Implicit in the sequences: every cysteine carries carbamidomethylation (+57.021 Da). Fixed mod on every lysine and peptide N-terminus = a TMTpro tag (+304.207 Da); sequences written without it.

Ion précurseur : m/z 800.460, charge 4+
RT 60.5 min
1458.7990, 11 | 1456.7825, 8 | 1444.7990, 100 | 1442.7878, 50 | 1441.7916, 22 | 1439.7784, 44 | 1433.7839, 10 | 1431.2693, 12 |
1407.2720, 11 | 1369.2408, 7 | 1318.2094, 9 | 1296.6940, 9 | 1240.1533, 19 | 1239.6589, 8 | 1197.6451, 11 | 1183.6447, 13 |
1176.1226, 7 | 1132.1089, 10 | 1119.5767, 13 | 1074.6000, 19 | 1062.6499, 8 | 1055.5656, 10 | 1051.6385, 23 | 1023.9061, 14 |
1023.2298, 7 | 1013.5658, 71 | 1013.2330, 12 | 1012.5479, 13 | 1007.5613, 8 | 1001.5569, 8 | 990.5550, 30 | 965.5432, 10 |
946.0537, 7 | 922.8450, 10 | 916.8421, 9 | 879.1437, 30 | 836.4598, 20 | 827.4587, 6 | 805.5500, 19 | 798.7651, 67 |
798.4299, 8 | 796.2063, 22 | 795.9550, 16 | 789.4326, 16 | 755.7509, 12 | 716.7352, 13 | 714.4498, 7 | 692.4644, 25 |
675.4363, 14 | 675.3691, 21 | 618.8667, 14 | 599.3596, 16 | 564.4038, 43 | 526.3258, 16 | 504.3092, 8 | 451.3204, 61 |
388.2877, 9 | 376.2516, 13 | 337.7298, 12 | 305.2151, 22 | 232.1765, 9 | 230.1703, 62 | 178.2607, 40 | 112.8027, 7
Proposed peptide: AQKDEEKMEIQEIQLK, carrying a sodium ion in place of a proton (+21.982 Da) at an undetermined site
Confidence in the match: 90%
Identified fragments: cleaved tag (305.2151), b1 (376.2516), y1 (451.3204), b2 (504.3092), b4²⁺ (526.3258), y2 (564.4038), b9³⁺ (675.3691), y3-NH3 (675.4363), y3 (692.4644), y12³⁺ (716.7352), b11³⁺ (755.7509), prec-H2O⁴⁺ (795.9550), prec-NH3⁴⁺ (796.2063), b12³⁺ (798.7651), y4 (805.5500), b13³⁺ (836.4598), b14³⁺ (879.1437), b15³⁺ (916.8421), y11-NH3²⁺ (1001.5569), b9²⁺ (1012.5479), b4 (1051.6385), y6 (1062.6499), y12²⁺ (1074.6000), y13²⁺ (1132.1089), b12²⁺ (1197.6451), b14²⁺ (1318.2094), y9-H2O (1439.7784)

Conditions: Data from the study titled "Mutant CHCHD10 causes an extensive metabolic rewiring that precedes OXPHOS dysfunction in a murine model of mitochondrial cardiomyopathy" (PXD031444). Species sampled: Mus musculus. Sample conditions: material: heart. Digestion: trypsin. Acquired on Orbitrap Fusion Lumos with HCD.